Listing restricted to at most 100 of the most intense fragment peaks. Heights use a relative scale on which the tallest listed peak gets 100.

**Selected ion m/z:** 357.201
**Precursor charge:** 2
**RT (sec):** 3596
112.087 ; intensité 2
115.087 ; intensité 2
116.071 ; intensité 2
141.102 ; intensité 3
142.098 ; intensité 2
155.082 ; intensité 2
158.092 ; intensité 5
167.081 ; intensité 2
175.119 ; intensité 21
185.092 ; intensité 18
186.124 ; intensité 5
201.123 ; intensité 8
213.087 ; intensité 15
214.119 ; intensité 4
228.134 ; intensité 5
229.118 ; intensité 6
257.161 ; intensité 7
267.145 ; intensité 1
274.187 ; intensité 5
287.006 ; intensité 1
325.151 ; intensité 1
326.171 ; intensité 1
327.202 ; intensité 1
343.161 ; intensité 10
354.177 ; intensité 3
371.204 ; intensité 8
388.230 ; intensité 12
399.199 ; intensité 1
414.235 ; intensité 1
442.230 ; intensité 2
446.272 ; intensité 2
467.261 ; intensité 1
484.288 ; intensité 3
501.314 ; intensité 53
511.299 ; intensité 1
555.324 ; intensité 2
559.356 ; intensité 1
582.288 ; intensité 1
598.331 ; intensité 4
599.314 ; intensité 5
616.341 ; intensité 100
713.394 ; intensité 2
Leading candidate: PSGPTVR, 0.70; SPGPTVR, 0.05
Annotation (first sequence):
  175.119 y1
  274.187 y2
  616.341 y6
  185.092 b2
  158.092 y1-17
  257.161 y2-17
  228.134 y4-17^2
  511.299 y5-18
  598.331 y6-18
  599.314 y6-17
  167.081 b2-18
  214.119 a3
  713.394 precursor
  155.082 internal-GP
  201.123 internal-TV
  343.161 internal-SGPT
  112.087 Imm-R-17

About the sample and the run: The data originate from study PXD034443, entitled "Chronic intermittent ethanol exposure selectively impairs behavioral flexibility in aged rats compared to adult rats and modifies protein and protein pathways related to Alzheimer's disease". The material is from Rattus norvegicus. Sample details: material: hippocampus; time: young adult (8 weeks old at start); tmt mix: ethanol gavage and water gavage rats; fraction: 12. Protease used: trypsin. Analysis was carried out on Q Exactive HF.